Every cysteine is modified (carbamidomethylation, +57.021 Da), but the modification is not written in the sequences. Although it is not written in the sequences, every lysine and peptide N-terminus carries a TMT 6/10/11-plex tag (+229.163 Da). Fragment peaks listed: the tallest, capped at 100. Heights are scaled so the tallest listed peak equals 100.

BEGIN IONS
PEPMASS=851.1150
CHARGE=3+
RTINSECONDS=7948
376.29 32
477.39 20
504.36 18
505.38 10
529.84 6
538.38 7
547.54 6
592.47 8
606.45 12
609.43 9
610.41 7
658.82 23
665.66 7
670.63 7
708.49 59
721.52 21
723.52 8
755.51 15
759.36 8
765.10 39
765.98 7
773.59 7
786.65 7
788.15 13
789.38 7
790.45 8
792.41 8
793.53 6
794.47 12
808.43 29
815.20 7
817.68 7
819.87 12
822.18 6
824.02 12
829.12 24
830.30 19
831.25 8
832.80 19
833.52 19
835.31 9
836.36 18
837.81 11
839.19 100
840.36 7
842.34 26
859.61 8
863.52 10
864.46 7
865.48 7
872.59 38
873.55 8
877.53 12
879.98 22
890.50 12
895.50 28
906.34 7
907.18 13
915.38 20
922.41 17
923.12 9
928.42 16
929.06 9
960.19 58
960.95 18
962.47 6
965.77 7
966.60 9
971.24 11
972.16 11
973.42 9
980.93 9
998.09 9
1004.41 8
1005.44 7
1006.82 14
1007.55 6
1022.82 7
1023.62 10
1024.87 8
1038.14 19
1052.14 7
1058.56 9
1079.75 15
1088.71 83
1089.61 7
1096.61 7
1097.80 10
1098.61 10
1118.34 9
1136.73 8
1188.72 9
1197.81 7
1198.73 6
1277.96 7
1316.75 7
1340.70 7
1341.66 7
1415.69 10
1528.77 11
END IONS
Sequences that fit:
1) NALNIGM[Oxidation]VEEVLQSSDETK, probability 0.99
Mods: oxidation on M7
Formula: C102[13C]8H185N25[15N]2O39S
Calculated monoisotopic mass: 2550.3253 Da
Backbone bonds with an ion: 11 of 18
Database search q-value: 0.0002
Protein match: Ethylmalonyl-CoA decarboxylase (ECHDC1, Q9NTX5)
Protein positions: 222-240
Species: Homo sapiens
Neutral mass: 2550.323 Da
Stretches of unproven order: N1-I5, G6-V8
Assigned peaks: 1088.71 = b18^2, 708.49 = b11^2, 765.10 = b12^2, 872.59 = b14^2, 376.29 = y1, 808.43 = y5, 895.50 = y6, 829.12 = b13^2, 658.82 = b10^2, 721.52 = y4, 477.39 = y2, 1038.14 = b17^2, 1079.75 = b18-H2O^2, 755.51 = b5, 907.18 = b15-H2O^2, 794.47 = b6-H2O, 877.53 = y6-H2O, 606.45 = y3, 1528.77 = b12, 863.52 = b14-H2O^2, 1415.69 = b11, 1023.62 = y7, 1058.56 = b8, 790.45 = y5-H2O, 1136.73 = y8, 1316.75 = b10

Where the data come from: The sample comes from Homo sapiens. Proteolytic enzyme: trypsin. Spectra were acquired by CID fragmentation; the instrument was Orbitrap Fusion Lumos. Fragments were measured at unit resolution, so match them within 0.5 m/z.